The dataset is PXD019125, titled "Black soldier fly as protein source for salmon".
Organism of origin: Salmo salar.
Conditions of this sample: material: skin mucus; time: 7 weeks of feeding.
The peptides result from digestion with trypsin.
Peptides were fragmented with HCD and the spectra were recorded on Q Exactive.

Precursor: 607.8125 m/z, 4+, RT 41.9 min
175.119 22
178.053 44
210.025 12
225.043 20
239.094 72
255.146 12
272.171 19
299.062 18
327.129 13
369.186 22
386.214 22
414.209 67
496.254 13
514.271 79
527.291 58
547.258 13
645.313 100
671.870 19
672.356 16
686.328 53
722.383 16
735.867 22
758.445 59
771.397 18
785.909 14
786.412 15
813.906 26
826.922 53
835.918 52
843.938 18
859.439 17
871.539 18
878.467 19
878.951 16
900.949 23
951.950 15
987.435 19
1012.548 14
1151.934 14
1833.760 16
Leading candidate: RAGELTDDEVERVVTIMQNPR, 99%
Mods: none; Formula: C100H170N32O36S; Intensity explained: 57%; Cleavages seen: 14 of 20; Protein's organism: Salmo salar; Precursor neutral mass: 2427.221 Da; Stretches of unproven order: R1-E4, D7-E9, E11-R12
Marked peaks: y1 = 175.119, y2 = 272.171, y3 = 386.214, y4 = 514.271, y5 = 645.313, y7 = 859.439, y11++ = 671.870, y15++ = 900.949, b4 = 414.209, b5 = 527.291, b9 = 987.435, b12++ = 686.328, b13++ = 735.867, b15++ = 835.918, y2-NH3 = 255.146, y3-NH3 = 369.186, b15-H2O++ = 826.922